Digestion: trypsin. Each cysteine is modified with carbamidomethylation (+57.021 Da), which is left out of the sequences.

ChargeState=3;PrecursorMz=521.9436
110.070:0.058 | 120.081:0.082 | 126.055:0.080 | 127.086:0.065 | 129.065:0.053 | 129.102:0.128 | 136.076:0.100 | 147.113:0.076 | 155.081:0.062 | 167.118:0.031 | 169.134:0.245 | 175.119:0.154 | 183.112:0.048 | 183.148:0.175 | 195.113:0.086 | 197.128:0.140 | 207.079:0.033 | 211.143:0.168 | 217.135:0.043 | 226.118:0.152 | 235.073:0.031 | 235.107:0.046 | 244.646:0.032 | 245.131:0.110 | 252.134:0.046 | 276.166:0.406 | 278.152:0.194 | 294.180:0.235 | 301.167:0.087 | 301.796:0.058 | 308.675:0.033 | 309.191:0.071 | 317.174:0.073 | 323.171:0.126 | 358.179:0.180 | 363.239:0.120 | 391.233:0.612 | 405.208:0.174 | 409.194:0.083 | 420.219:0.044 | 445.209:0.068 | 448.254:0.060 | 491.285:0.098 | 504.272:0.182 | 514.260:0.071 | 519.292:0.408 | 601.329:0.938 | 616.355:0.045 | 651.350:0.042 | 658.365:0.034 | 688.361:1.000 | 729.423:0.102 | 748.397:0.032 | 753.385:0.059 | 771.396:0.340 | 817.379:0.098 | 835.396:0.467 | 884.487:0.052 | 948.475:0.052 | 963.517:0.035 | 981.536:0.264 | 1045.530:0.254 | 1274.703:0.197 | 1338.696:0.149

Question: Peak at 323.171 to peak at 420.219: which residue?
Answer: Delta = 97.048; match: proline (P) (residue mass 97.053).

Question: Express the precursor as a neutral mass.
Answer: Using (m/z − 1.00728) × 3, the mass is 1562.809 Da.

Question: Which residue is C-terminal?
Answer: That is arginine (R).

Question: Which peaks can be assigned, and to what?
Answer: GP-CO internal at 127.086, b2 at 129.065, GP internal at 155.081, PP-CO internal at 167.118, PV-CO internal at 169.134, y1 at 175.119, PL-CO internal at 183.148, PP internal at 195.113, PV internal at 197.128, M[Oxidation]S-CO internal at 207.079, PL internal at 211.143, b3 at 226.118, M[Oxidation]S internal at 235.073, GPP internal at 252.134, y2 at 276.166, PPV internal at 294.180, y5++ at 301.167, b4 at 323.171, PLM[Oxidation] internal at 358.179, PPPV internal at 391.233, y3 at 405.208, y7-H2O++ at 409.194, b5 at 420.219, PLM[Oxidation]S internal at 445.209, y4 at 504.272, y9-H2O++ at 514.260, b6 at 519.292, y5 at 601.329, PPVPLM[Oxidation] internal at 651.350, y6 at 688.361, b8 at 729.423, y7-CH4SO at 771.396, y7-H2O at 817.379, y7 at 835.396, y8-CH4SO at 884.487, y8 at 948.475, y9-CH4SO at 981.536, y9 at 1045.530, y12-CH4SO at 1274.703, y12 at 1338.696

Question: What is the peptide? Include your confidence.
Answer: AGPPPVPLM[Oxidation]SPVETR (0.99)

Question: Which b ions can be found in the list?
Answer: b2, b3, b4, b5, b6 and b8.

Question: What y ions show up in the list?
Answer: y1, y2, y3, y4, y5, y6, y7, y8, y9 and y12.